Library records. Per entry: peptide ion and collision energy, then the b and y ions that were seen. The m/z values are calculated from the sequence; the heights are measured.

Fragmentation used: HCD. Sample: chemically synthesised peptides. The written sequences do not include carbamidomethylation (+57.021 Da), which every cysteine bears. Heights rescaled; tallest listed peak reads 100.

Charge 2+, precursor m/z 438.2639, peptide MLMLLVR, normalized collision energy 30
175.119 15 [y1]; 245.132 27 [b2]; 274.187 4 [y2]; 376.172 4 [b3]; 387.271 15 [y3]; 500.355 33 [y4];
631.396 100 [y5]; 744.480 29 [y6]

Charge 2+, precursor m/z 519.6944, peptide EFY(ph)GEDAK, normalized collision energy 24
147.113 19 [y1]; 218.150 40 [y2]; 277.118 3 [b2]; 333.177 30 [y3]; 381.639 5 [y6²⁺]; 455.173 14 [y7²⁺];
462.219 8 [y4]; 519.241 100 [y5]; 762.271 65 [y6]; 821.239 3 [b6]; 909.339 2 [y7]

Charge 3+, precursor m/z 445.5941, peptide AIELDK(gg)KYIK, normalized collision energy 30
147.113 40 [y1]; 185.128 27 [b2]; 260.197 14 [y2]; 314.171 3 [b3]; 397.250 28 [y5²⁺]; 423.260 12 [y3];
427.255 1 [b4]; 454.764 19 [y6²⁺]; 511.306 45 [y7²⁺]; 551.355 11 [y4]; 575.827 100 [y8²⁺]; 632.369 20 [y9²⁺];
793.493 11 [y5]; 908.520 24 [y6]; 1021.604 6 [y7]; 1150.647 1 [y8]

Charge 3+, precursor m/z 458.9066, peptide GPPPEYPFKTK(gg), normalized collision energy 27
155.081 29 [b2]; 252.134 5 [b3]; 261.156 7 [y1]; 349.187 2 [b4]; 362.203 6 [y2]; 367.713 8 [y5²⁺];
449.245 2 [y6²⁺]; 478.230 6 [b5]; 490.298 4 [y3]; 562.293 15 [y8²⁺]; 610.819 100 [y9²⁺]; 637.367 5 [y4];
641.293 6 [b6]; 734.420 24 [y5]; 897.483 9 [y6]; 1026.526 3 [y7]; 1123.578 4 [y8]

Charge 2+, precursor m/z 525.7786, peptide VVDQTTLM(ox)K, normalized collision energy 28
147.113 3 [y1]; 199.144 35 [b2]; 294.148 9 [y2]; 314.171 7 [b3]; 369.197 1 [y6²⁺]; 407.232 5 [y3];
426.710 2 [y7²⁺]; 442.230 1 [b4]; 476.244 4 [y8²⁺]; 508.280 9 [y4]; 543.277 1 [b5]; 609.328 17 [y5];
737.386 11 [y6]; 852.413 100 [y7]; 951.482 15 [y8]

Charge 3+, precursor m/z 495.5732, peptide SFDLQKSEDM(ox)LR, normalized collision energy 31
175.119 7 [y1]; 235.108 30 [b2]; 288.203 2 [y2]; 350.135 17 [b3]; 435.238 13 [y3]; 447.721 17 [y7²⁺];
511.750 11 [y8²⁺]; 550.265 11 [y4]; 568.292 26 [y9²⁺]; 625.806 100 [y10²⁺]; 679.308 11 [y5]; 699.340 9 [y11²⁺];
766.340 43 [y6]; 894.435 24 [y7]; 1022.494 4 [y8]